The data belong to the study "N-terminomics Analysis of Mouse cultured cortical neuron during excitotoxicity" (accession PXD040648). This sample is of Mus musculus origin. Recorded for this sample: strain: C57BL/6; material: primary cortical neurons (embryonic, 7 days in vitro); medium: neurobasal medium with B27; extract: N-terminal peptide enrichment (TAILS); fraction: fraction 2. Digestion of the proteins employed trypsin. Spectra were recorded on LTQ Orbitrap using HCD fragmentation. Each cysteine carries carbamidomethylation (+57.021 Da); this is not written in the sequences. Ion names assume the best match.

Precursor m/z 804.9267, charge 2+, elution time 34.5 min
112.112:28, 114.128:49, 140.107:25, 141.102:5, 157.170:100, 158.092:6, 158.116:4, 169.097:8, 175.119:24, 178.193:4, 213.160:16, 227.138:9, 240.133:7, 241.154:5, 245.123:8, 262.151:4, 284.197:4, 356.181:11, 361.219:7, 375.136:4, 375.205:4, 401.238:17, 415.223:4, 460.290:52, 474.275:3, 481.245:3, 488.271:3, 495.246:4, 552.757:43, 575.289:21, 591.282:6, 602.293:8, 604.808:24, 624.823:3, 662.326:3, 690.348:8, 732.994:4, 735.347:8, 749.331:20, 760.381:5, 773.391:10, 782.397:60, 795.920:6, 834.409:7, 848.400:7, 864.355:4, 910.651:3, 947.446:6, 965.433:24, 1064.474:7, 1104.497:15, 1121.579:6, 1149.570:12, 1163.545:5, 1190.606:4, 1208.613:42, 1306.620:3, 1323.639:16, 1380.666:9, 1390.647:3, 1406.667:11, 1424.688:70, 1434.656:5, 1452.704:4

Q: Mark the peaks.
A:
a1: 157.170
y1-NH3: 158.092
y1: 175.119
y2-NH3: 245.123
y2: 262.151
y3: 361.219
internal-VCD: 375.136
internal-SK[Dimethyl]M: 375.205
b3: 401.238
y4: 460.290
internal-SK[Dimethyl]MV: 474.275
b4: 488.271
b9^2+: 575.289
y10^2+: 604.808
b10^2+: 624.823
y11^2+: 662.326
y6: 735.347
parent-H2O^2+: 795.920
y7: 834.409
y8-H2O: 947.446
y9: 1121.579
b9: 1149.570
y10-H2O: 1190.606
y10: 1208.613
y11-NH3: 1306.620
y11: 1323.639
y12-H2O: 1406.667
y12: 1424.688

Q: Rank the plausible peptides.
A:
1) [Dimethyl]-K[Dimethyl]TDSK[Dimethyl]MVCDVVSR | probable

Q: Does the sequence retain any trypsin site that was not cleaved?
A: None.

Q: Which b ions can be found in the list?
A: b3, b4, b9 and b10.